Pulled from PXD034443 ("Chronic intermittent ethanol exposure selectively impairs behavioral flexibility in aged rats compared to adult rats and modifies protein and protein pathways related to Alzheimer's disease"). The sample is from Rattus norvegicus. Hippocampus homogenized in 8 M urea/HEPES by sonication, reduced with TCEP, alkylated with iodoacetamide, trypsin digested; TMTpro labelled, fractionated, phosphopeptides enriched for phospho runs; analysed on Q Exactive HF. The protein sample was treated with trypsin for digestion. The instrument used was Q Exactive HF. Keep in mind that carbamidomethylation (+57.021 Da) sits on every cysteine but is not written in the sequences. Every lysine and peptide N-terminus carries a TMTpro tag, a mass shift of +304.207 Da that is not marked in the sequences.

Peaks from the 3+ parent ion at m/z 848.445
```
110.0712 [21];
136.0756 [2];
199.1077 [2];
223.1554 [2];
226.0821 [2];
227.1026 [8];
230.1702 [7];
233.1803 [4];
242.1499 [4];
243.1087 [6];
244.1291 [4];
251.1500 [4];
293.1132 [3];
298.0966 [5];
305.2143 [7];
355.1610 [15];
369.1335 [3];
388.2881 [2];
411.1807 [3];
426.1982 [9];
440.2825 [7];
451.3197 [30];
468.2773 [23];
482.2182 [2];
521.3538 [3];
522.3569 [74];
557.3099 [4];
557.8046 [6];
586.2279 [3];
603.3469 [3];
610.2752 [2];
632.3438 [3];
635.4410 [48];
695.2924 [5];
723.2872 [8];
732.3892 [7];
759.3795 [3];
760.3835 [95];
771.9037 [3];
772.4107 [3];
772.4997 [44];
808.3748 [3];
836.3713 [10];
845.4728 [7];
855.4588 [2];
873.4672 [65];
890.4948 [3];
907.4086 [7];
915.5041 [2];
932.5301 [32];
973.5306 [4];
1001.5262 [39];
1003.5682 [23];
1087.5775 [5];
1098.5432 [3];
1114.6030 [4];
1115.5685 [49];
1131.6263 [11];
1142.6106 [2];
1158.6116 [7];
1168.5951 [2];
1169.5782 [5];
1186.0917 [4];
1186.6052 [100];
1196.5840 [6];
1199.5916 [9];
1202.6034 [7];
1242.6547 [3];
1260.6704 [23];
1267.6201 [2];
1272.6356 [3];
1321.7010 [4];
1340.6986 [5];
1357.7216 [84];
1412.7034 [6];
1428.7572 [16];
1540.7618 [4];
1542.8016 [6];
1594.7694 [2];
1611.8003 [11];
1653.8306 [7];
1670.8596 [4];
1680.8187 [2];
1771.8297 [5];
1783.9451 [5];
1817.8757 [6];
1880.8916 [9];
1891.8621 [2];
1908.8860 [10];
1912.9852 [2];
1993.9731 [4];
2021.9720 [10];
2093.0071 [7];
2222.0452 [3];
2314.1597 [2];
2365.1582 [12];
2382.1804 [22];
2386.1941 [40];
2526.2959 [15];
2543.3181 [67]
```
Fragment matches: imm. H (110.07), imm. Y (136.08), internal-PE-CO (199.11), internal-HL-CO (223.16), internal-PE (227.10), internal-IQ (242.15), internal-QN (243.11), internal-HL (251.15), internal-YE (293.11), internal-CH (298.10), cleaved tag (305.21), internal-PEQ (355.16), internal-ACH (369.13), internal-CHL (411.18), internal-APEQ (426.20), a1 (440.28), y1 (451.32), b1 (468.28), internal-ACHL (482.22), y2 (522.36), y7-NH3++ (557.80), internal-PEQAC (586.23), a2 (603.35), y3 (635.44), internal-PEQACH (723.29), a3 (732.39), b3 (760.38), y11++ (771.90), y11++ iso1 (772.41), y4 (772.50), a4 (845.47), b4-H2O (855.46), b4 (873.47), y5-NH3 (915.50), y5 (932.53), a5 (973.53), b5 (1001.53), y6 (1003.57), a6 (1087.58), b6-NH3 (1098.54), y7-NH3 (1114.60), b6 (1115.57), y7 (1131.63), a7 (1158.61), b7-H2O (1168.60), b7-NH3 (1169.58), b7 (1186.61), y8-H2O (1242.65), y8 (1260.67), y9-NH3 (1340.70), y9 (1357.72), b9 (1412.70), y10 (1428.76), b10 (1540.76), y11 (1542.80), b11-NH3 (1594.77), b11 (1611.80), y12-NH3 (1653.83), y12 (1670.86), b12 (1771.83), y13 (1783.95), a13 (1880.89), b13-NH3 (1891.86), b13 (1908.89), y14 (1912.99), a14 (1993.97), b14 (2021.97), b15 (2093.01), prec (2543.32)
Proposed sequence: YYEIQNAPEQACHLAK - firm
PTMs: only the fixed ones
Theoretical neutral mass: 2542.3135 Da
Intensity explained: 84%
Cleavages seen: 15 of 15
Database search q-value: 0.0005
Organism: Rattus norvegicus
Precursor neutral mass: 2542.313 Da